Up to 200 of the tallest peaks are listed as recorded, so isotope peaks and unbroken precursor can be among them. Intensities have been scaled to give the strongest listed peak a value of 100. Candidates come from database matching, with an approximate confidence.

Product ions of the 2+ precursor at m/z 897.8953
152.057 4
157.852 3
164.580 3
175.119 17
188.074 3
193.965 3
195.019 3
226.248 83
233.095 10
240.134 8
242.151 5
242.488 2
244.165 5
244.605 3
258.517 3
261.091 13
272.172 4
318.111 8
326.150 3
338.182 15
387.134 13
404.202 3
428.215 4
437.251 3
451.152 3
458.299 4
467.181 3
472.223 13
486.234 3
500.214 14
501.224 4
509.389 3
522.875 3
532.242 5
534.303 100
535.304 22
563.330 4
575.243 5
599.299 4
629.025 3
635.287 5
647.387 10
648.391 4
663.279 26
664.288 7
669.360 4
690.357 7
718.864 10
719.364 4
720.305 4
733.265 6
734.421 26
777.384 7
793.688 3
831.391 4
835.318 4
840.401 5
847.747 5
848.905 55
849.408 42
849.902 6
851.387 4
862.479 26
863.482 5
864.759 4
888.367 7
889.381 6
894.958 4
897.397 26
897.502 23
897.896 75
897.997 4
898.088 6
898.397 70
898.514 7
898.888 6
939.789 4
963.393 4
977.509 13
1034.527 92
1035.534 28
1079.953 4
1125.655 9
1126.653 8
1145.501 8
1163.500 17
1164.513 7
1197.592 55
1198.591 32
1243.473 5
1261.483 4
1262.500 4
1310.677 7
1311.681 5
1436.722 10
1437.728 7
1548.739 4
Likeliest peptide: MEGS[+79.9663]LYGDQSLPVYR 99%
Modified residues: phosphorylation on S4 | Chemical formula: C75H116N19O28PS | Theoretical neutral mass: 1793.7696 Da | Precursor mass error: +3.6 ppm | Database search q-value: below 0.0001 | Order taken from the database: M1-E2
Fragment ions:
y1 175.119
a2 233.095
b2 261.091
b3 318.111
y2 338.182
b4-H3PO4 387.134
y3 437.251
b5-H3PO4 500.214
y4 534.303
y4 isotope 535.304
y10++ 599.299
y5 647.387
y5 isotope 648.391
b6-H3PO4 663.279
b6-H3PO4 isotope 664.288
y12-H3PO4++ 690.357
y13-H3PO4++ 718.864
y13-H3PO4++ isotope 719.364
b7-H3PO4 720.305
y6 734.421
prec-H3PO4++ 848.905
prec-H3PO4++ isotope 849.408
prec-H3PO4++ 2nd isotope 849.902
y7 862.479
y7 isotope 863.482
prec++ 897.896
prec++ isotope 898.397
b9-H3PO4 963.393
y8 977.509
y9 1034.527
y9 isotope 1035.534
b11-H3PO4 1163.500
b11-H3PO4 isotope 1164.513
y10 1197.592
y10 isotope 1198.591
b11-H2O 1243.473
b11 1261.483
y11 1310.677
y11 isotope 1311.681
y13-H3PO4 1436.722
y13-H3PO4 isotope 1437.728

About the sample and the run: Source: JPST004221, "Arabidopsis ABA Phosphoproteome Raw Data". Source organism: Arabidopsis thaliana. The sample: strain: Col-0; genotype: wild type; material: root; treatment: abscisic acid (ABA); dose: 50 µM; time: 0 min; extract: phosphopeptide enrichment (HAMMOC). Digested with trypsin. Instrument: Q Exactive; fragmentation: HCD.